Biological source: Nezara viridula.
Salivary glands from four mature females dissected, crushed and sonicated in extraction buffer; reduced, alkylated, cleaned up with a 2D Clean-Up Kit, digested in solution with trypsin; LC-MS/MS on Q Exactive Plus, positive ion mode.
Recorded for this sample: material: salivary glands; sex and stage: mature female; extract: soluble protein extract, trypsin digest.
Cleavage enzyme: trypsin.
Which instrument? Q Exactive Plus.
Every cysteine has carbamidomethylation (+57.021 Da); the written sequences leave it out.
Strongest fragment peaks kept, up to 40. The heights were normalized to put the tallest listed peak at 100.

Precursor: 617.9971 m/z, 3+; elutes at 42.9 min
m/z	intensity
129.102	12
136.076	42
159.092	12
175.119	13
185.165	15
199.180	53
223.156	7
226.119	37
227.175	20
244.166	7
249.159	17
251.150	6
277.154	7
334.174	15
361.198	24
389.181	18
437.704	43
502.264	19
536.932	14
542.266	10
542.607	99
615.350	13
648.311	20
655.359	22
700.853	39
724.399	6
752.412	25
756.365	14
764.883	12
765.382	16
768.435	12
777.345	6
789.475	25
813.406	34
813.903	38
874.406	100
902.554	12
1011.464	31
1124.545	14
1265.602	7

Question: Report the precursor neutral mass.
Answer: M = (m/z − 1.00728) × 3 = 1850.969 Da.

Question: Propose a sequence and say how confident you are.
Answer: LLPQYLLHPETGEWR, 99%

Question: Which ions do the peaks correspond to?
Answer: y1 = 175.12, y2 = 361.20, y5 = 648.31, y6 = 777.35, y6²⁺ = 389.18, y7 = 874.41, y7²⁺ = 437.70, y8 = 1011.46, y9 = 1124.55, y11²⁺ = 700.85, y12²⁺ = 764.88, y13²⁺ = 813.41, y13³⁺ = 542.61, b2 = 227.18, b5 = 615.35, y12-NH3²⁺ = 756.37, a2 = 199.18, internal-LH-CO = 223.16, internal-PQ = 226.12, internal-YL-CO = 249.16, internal-LH = 251.15, internal-YL = 277.15, internal-LPQY = 502.26, internal-PQYLLH = 752.41, Imm-Y = 136.08, Imm-W = 159.09, y12²⁺ 13C = 765.38, y13²⁺ 13C = 813.90